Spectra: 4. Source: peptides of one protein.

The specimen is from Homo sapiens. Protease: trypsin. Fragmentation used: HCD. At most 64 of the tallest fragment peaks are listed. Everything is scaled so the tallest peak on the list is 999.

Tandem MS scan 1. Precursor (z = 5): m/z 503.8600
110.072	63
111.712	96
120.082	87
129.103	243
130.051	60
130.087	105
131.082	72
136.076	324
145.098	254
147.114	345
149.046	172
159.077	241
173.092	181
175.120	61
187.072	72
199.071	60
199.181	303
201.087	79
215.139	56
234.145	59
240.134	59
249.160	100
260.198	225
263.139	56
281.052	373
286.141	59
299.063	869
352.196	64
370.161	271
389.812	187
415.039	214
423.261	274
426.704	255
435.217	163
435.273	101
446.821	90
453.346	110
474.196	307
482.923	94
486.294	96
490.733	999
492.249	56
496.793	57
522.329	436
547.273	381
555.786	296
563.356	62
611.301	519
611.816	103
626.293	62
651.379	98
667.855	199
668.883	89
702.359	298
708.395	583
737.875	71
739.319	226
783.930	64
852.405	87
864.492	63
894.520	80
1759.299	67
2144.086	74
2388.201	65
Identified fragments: immonium H 110.07, y1-H2O 129.10, y1-NH3 130.09, internal-SA-CO 131.08, immonium Y 136.08, y1 147.11, internal-SA 159.08, internal-AE-CO 173.09, internal-GE 187.07, internal-AE 201.09, y2 260.20, internal-VY 263.14, internal-VGE 286.14, b6^2 370.16, y3 423.26, b7^2 426.70, b4 474.20, b8^2 490.73, y4 522.33, b9^2 547.27, b10^2 611.30, y5 651.38, b11^2 667.86, b12-H2O^2 702.36, y6 708.40, b13-H2O^2 737.88, b6 739.32, b7 852.41
Best candidate: DRSDQHIQLQLSAESVGEVYIK
Confidence: probable

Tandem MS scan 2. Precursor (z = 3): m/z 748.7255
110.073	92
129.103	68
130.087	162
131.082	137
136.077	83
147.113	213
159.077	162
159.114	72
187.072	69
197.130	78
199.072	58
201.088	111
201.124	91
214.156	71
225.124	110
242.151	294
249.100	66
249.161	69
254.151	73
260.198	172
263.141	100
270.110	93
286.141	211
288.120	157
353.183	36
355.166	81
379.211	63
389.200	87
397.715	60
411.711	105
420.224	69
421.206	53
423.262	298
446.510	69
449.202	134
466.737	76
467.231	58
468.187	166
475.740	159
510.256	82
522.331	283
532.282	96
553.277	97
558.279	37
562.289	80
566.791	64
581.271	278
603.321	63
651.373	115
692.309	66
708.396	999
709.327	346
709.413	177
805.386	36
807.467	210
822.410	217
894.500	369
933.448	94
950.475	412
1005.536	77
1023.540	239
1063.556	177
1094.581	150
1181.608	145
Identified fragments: immonium H 110.07, y1-H2O 129.10, y1-NH3 130.09, internal-SA-CO 131.08, immonium Y 136.08, y1 147.11, internal-SA 159.08, internal-GE 187.07, internal-AE 201.09, internal-LS 201.12, internal-IQ-CO 214.16, internal-IQ 242.15, y2 260.20, internal-VY 263.14, internal-SAE-H2O 270.11, internal-VGE 286.14, internal-SAE 288.12, b6^2 355.17, internal-QHI 379.21, b7^2 411.71, y3 423.26, internal-GEVY 449.20, b8-H2O^2 466.74, b8-NH3^2 467.23, b4 468.19, b8^2 475.74, y4 522.33, b9^2 532.28, a5 553.28, b10-H2O^2 566.79, b5 581.27, y5 651.37, b6-NH3 692.31, y6 708.40, b6 709.33, b7-NH3 805.39, y7 807.47, b7 822.41, y8 894.50, b8-NH3 933.45, b8 950.48, y9-H2O 1005.54, y9 1023.54, b9 1063.56, y10 1094.58, y11 1181.61
Best candidate: SDQHIQLQLSAESVGEVYIK
Confidence: confident

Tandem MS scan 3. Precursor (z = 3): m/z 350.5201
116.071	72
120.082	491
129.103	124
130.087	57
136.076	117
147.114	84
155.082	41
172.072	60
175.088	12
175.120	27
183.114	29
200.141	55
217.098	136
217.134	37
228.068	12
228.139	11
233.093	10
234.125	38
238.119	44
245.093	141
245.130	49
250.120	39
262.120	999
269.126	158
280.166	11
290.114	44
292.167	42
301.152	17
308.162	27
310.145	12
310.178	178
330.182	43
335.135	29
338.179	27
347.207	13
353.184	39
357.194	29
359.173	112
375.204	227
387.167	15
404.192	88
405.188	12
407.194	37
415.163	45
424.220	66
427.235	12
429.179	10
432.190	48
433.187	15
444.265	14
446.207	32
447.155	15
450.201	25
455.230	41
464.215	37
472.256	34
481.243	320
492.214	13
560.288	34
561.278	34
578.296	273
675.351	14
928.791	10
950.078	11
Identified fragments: immonium F 120.08, y1-H2O 129.10, y1-NH3 130.09, immonium Y 136.08, y1 147.11, internal-PG 155.08, internal-GN 172.07, a2 234.13, b2-NH3 245.09, b2 262.12, internal-PGN 269.13, y2-H2O 292.17, y2 310.18, internal-GNY 335.14, y6^2 338.18, a3 347.21, b3-H2O 357.19, b3 375.20, y3-NH3 407.19, y3 424.22, internal-PGNY 432.19, a4 444.27, b4-NH3 455.23, y4-NH3 464.22, b4 472.26, y4 481.24, y5 578.30, y6 675.35
Best candidate: FNLPPGNYK
Confidence: confident

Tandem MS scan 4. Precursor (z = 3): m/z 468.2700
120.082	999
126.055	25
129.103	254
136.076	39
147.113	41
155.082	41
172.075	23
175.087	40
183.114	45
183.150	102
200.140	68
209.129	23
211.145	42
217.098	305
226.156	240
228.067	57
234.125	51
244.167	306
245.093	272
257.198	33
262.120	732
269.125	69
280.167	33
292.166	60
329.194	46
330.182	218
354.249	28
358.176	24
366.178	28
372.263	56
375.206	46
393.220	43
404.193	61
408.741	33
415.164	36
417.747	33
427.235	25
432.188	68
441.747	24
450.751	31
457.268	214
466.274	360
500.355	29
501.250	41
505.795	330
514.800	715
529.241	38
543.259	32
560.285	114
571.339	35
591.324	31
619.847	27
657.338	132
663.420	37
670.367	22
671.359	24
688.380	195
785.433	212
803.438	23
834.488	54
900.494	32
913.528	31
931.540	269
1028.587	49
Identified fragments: immonium F 120.08, y1-H2O 129.10, immonium Y 136.08, y1 147.11, internal-PG 155.08, internal-LP-CO 183.15, internal-LP 211.15, y2-H2O 226.16, a2 234.13, y2 244.17, b2-NH3 245.09, internal-KK 257.20, b2 262.12, internal-PGN 269.13, internal-YK 292.17, y3-H2O 354.25, b3-NH3 358.18, internal-PPGN 366.18, y3 372.26, b3 375.21, y7^2 417.75, internal-PGNY 432.19, y8^2 466.27, y4 500.36, y9^2 514.80, internal-PPGNY 529.24, internal-PGNYK 560.29, y10^2 571.34, b11-H2O^2 619.85, internal-PPGNYK 657.34, y5 663.42, internal-PGNYKK 688.38, y7 834.49, y8 931.54, y9 1028.59
Best candidate: FNLPPGNYKKPK
Confidence: confident

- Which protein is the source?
  Fibroblast growth factor 1 (FGF1, P05230).

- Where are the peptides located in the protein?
  FNLPPGNYK (16-24), FNLPPGNYKKPK (16-27), DRSDQHIQLQLSAESVGEVYIK (51-72), SDQHIQLQLSAESVGEVYIK (53-72).

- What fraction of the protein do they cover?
  The covered part amounts to 34 of 155 residues (22%).